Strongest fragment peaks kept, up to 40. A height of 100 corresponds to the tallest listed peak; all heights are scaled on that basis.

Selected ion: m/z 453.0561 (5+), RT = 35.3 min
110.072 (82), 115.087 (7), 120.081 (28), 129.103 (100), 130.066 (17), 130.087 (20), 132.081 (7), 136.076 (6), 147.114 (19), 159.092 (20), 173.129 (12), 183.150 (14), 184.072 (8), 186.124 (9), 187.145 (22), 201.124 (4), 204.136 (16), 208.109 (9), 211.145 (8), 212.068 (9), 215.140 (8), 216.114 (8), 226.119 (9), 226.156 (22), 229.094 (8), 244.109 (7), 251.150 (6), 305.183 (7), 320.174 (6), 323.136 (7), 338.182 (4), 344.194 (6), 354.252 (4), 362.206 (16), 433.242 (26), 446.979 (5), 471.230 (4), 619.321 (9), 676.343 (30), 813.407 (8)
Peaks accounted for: immonium H 110.072, y1-H2O+ 129.103, y1-NH3+ 130.087, y1+ 147.114, immonium W 159.092, int LS-CO 173.129, int PL-CO 183.150, y2-H2O+ 186.124, int LT-CO 187.145, int LS 201.124, y2+ 204.136, int PL 211.145, b2-NH3+ 212.068, int LT 215.140, int GW-CO 216.114, int PK 226.156, b2+ 229.094, int GW 244.109, int LH 251.150, y3+ 305.183, int SLH-H2O 320.174, int SLH 338.182, y4-H2O+ 344.194, int PKK 354.252, y4+ 362.206, y5+ 433.242, b4+ 471.230, y6+ 619.321, y7+ 676.343, y8+ 813.407
Best match: NNKNPKKPLTLSLHGWAGTGK (high)
Error: +0.0 ppm
Share of listed intensity explained: 83%
Protein: Torsin-1B (TOR1B, O14657)
Residues the ladder does not order: K3-N4, P5-L13

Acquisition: The sample under study is from Homo sapiens. Cleaved with trypsin. Fragmentation = HCD.